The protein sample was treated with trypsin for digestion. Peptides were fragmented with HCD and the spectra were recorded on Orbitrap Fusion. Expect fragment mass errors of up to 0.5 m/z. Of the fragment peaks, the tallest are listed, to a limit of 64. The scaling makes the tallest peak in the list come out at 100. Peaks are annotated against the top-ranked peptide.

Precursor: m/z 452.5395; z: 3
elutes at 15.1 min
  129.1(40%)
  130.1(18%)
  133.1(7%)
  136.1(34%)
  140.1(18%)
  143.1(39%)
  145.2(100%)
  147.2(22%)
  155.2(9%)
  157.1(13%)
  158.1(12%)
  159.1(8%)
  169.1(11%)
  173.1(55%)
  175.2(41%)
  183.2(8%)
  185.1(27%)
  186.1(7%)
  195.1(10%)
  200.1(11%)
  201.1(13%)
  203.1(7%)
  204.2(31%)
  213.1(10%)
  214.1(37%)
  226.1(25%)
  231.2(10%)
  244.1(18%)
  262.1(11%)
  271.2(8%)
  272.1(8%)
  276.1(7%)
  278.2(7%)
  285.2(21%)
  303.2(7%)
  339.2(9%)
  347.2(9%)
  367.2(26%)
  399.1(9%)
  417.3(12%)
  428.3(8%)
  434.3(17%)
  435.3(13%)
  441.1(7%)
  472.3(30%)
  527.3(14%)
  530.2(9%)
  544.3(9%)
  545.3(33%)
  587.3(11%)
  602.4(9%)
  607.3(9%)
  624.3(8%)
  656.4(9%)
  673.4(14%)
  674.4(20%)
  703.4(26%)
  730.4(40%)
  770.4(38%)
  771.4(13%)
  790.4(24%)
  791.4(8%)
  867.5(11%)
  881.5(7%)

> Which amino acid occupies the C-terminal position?
Arginine, R.

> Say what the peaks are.
- b2, 143.1
- y1-H2O, 157.1
- y1, 175.2
- y2-H2O or b3-H2O, 285.2
- y7++, 434.3
- y4, 544.3
- y10++, 607.3
- y5-NH3, 656.4
- y5, 673.4
- y6, 730.4
- y7, 867.5

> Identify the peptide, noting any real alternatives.
AAC(cam)DAHGEQLQR (almost certain)

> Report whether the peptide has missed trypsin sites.
The peptide contains none.

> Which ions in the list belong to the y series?
y1, y4, y5, y6, y7 and y10.

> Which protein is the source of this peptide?
Choline/carnitine acyltransferase domain-containing protein (AB1Y20_020186, A0AB34JXE7), residues 481 to 492.